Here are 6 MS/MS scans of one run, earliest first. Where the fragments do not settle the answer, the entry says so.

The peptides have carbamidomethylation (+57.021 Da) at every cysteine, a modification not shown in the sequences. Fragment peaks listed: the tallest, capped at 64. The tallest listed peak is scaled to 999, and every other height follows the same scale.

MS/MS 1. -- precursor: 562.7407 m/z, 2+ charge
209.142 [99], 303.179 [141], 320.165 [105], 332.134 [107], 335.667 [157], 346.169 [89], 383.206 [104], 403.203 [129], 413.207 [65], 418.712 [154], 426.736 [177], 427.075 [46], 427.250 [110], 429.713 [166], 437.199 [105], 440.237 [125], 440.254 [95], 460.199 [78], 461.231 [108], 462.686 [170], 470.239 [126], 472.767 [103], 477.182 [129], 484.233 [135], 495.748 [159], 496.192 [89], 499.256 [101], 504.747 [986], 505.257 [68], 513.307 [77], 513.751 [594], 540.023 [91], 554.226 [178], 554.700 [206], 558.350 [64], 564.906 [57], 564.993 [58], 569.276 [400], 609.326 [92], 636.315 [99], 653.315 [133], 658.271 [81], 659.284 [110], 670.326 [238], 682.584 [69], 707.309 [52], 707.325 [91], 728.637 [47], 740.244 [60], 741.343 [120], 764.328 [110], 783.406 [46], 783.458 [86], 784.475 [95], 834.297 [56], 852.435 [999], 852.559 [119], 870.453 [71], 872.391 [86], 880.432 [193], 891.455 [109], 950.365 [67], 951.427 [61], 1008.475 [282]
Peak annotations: 303.179 y2; 335.667 y5(2+); 383.206 y6-H2O(2+); 440.237 y3; 470.239 y8-H3PO4(2+); 513.751 precursor-H3PO4(2+); 554.226 precursor-NH3(2+); 569.276 y4; 670.326 y5; 783.406 y6; 852.435 y7-H2O; 870.453 y7; 950.365 b8
Peptide call: SS[Phospho]SLTEHQR, 60% / SSS[Phospho]LTEHQR, 20% / S[Phospho]SSLTEHQR, 15%
Too few site-determining ions to place the modification firmly.
Taxon: Homo sapiens
Observed mass: 1123.467 Da

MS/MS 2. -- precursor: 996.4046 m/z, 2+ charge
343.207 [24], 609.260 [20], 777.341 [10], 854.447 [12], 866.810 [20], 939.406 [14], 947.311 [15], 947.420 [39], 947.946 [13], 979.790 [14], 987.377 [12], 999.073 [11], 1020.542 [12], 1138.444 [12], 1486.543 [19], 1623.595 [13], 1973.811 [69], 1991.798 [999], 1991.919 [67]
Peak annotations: 343.207 y3; 854.447 y8; 947.420 precursor-H3PO4(2+); 1486.543 y14; 1623.595 y15; 1991.798 precursor
Peptide call: RPDHSGGS[Phospho]PS[Phospho]PPTSEPAR, 35% / RPDHS[Phospho]GGSPS[Phospho]PPTSEPAR, 10% / RPDHS[Phospho]GGS[Phospho]PSPPTSEPAR, 5%
Too few site-determining ions to place the modification firmly.
Observed mass: 1990.795 Da

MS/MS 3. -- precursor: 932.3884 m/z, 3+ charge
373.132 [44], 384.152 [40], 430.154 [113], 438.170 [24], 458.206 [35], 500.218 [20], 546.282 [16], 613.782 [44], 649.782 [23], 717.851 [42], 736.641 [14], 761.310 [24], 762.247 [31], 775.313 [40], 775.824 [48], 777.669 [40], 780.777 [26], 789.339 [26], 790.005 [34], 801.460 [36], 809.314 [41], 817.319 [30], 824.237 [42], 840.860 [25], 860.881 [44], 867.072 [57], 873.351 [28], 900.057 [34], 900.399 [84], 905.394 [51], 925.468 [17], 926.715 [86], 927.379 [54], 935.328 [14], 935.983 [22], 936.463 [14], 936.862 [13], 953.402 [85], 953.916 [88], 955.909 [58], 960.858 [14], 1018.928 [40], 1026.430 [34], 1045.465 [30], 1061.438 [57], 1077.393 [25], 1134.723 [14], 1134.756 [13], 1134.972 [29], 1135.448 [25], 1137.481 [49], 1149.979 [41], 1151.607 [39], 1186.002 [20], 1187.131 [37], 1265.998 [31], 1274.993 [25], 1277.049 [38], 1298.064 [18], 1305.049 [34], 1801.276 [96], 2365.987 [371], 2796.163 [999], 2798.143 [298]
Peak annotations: 373.132 internal EGDA; 430.154 b5; 500.218 y4; 761.310 b8; 775.313 y13(2+); 817.319 y14-NH3(2+); 926.715 precursor-NH3(3+); 953.402 y17(2+); 1026.430 b11-H2O; 1061.438 y19(2+); 1077.393 y9; 1134.972 y20(2+); 1305.049 y24(2+); 2365.987 y21
Peptide call: GEGDAPFSEPGTTSTQRPSS[Phospho]PETAT[Phospho]K, 30% / GEGDAPFSEPGTTSTQRPSS[Phospho]PET[Phospho]ATK, 25% / GEGDAPFSEPGTTSTQRPS[Phospho]S[Phospho]PETATK, 20% / GEGDAPFSEPGTTSTQRPS[Phospho]SPETAT[Phospho]K, 5%
Too few site-determining ions to place the modification firmly.
Observed mass: 2794.143 Da

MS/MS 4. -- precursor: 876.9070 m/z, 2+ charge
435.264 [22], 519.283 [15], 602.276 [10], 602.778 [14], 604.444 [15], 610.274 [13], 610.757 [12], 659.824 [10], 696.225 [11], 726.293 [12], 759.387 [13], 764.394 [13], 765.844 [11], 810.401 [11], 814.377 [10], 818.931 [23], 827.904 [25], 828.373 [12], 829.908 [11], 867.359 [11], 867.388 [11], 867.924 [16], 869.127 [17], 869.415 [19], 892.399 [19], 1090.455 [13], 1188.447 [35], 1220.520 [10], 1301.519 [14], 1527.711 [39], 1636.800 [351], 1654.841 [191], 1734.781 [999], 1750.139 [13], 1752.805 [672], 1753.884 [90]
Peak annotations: 435.264 b4-NH3; 519.283 y4; 602.276 y10-H3PO4(2+); 602.778 y10-H3PO4(2+) M+1; 827.904 precursor-H3PO4(2+); 892.399 y7; 1090.455 y9-H3PO4; 1188.447 y9; 1301.519 y10; 1527.711 y12; 1752.805 precursor
Peptide call: QPLLLS[Phospho]EDEEDTKR, 90%
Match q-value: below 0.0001
Observed mass: 1751.799 Da

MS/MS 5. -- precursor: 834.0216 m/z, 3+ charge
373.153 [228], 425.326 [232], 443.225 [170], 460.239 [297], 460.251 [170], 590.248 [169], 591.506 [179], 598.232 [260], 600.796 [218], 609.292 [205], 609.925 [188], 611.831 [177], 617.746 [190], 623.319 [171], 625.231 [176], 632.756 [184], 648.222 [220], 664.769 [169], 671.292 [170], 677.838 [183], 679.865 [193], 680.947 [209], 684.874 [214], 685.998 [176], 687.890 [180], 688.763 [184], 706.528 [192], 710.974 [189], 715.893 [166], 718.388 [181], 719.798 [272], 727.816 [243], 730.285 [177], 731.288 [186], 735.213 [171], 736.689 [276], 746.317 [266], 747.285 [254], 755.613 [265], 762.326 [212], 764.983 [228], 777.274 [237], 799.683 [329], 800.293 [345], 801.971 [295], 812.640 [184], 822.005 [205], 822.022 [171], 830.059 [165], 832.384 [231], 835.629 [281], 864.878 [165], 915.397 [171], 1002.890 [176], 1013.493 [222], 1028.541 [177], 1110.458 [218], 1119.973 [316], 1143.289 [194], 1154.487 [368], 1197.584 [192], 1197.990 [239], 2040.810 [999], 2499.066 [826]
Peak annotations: 460.239 y5; 671.292 b13-NH3(2+); 864.878 b16-NH3(2+); 1110.458 b20-NH3(2+); 1154.487 b21(2+); 1197.990 b22(2+); 2040.810 b18
Peptide call: QGADREESPMTGVCVQQS[Phospho]PVASS, 40% / QGADREES[Phospho]PMTGVCVQQSPVASS, 15%
Too few site-determining ions to place the modification firmly.
Observed mass: 2499.043 Da

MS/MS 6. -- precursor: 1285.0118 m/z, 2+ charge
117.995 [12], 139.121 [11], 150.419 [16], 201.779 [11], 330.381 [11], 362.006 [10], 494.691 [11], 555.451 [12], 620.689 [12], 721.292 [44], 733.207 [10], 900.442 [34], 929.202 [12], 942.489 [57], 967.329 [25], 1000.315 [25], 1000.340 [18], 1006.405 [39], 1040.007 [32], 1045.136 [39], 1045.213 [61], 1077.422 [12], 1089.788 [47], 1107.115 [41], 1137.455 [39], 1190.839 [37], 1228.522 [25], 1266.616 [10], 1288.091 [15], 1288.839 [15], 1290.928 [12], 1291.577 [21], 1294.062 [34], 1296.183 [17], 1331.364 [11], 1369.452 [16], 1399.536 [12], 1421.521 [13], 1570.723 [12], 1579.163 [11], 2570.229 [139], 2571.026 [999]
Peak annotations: 1006.405 y8; 1077.422 y9; 1421.521 b13; 1570.723 y14
Peptide call: TATCHSSSS[Phospho]PPIDAASAEPY[Phospho]GFR, 15% / T[Phospho]ATCHSSSSPPIDAAS[Phospho]AEPYGFR, 10% / T[Phospho]ATCHSSSSPPIDAASAEPY[Phospho]GFR, 5% / TATCHSSS[Phospho]SPPIDAASAEPY[Phospho]GFR, 5%
Too few site-determining ions to place the modification firmly.
Observed mass: 2568.009 Da

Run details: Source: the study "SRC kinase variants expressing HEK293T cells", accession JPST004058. Species: Homo sapiens. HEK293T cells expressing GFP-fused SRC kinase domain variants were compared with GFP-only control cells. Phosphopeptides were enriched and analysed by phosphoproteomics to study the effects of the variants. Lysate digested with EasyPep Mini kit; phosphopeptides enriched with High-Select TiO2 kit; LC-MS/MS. Sample conditions: strain: HEK293T; material: cell lysate; extract: TiO2 phosphopeptide enrichment. Enzyme: trypsin.